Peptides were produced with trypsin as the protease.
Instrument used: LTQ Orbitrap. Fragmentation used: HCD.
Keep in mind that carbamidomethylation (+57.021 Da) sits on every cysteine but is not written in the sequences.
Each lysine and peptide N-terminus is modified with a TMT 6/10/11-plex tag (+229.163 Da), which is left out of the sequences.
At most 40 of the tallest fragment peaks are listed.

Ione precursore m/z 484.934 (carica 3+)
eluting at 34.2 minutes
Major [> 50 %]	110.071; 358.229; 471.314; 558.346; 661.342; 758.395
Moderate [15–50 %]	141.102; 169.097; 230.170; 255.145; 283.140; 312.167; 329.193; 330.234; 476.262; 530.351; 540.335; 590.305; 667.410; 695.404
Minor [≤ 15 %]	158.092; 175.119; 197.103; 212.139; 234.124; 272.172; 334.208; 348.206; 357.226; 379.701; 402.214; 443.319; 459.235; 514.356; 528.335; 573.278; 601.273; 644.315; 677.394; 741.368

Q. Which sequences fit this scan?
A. QLSHPANFGPR (99%)

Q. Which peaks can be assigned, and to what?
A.
- 110.071: immonium H
- 141.102: int PA-CO
- 158.092: y1-NH3
- 169.097: int PA
- 175.119: y1
- 230.170: intact tag
- 255.145: y2-NH3
- 272.172: y2
- 283.140: int PAN
- 312.167: y3-NH3
- 329.193: y3
- 330.234: a1
- 348.206: b4++
- 358.229: b1
- 379.701: y7++
- 443.319: a2
- 459.235: y4-NH3
- 471.314: b2
- 476.262: y4
- 530.351: a3
- 540.335: b3-H2O
- 558.346: b3
- 573.278: y5-NH3
- 590.305: y5
- 644.315: y6-NH3
- 661.342: y6
- 667.410: a4
- 677.394: b4-H2O
- 695.404: b4
- 741.368: y7-NH3
- 758.395: y7

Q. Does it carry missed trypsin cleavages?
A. None present.

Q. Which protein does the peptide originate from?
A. Small ribosomal subunit protein mS25 (MRPS25, P82663, Homo sapiens), residues 122 to 132.

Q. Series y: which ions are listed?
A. y1, y2, y3, y4, y5, y6 and y7.